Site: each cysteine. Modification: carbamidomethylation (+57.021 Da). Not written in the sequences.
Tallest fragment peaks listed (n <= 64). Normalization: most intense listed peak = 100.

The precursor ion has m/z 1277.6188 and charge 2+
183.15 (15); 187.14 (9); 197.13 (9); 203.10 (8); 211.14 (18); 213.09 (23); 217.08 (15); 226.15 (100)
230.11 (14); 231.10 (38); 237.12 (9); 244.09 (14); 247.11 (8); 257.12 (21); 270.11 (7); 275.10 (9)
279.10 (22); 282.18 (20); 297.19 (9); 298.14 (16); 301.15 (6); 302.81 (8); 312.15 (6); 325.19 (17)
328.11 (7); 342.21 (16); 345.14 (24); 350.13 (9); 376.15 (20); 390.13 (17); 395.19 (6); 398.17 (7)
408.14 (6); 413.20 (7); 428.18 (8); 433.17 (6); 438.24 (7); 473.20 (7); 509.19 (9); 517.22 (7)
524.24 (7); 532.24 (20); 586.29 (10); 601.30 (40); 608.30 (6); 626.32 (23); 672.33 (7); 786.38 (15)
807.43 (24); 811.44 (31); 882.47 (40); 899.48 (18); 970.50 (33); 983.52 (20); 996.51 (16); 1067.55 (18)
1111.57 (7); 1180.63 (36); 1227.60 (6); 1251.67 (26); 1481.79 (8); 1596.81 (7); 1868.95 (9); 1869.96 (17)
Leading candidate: ALGGAPKPDYPIATQDTLTEYDAF
Probability: 0.85
Mods: none; Chemical formula: C116H172N26O39; Calculated mass: 2553.2275 Da; Error: -1.7 ppm; Share of listed intensity explained: 14%; Bond coverage: 6 of 23; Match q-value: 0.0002; Taxon: Saccharomyces cerevisiae; Order not shown by the fragments: A1-D9, T14-D22, A23-F24
Peak labels: {"237.12": "y2", "807.43": "b9", "970.50": "b10", "1067.55": "b11", "1180.63": "b12", "1251.67": "b13"}

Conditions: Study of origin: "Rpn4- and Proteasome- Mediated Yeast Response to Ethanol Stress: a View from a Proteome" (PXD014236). Sample species: Saccharomyces cerevisiae. Cells lysed by sonication in ProteaseMAX, reduced, alkylated, trypsin digested, desalted on Oasis HLB. Nano LC C18 (120 min gradient) on Q Exactive HF, DDA top 15. Sample conditions: medium: YPD. The peptides result from digestion with trypsin. Analysis was carried out on Q Exactive HF.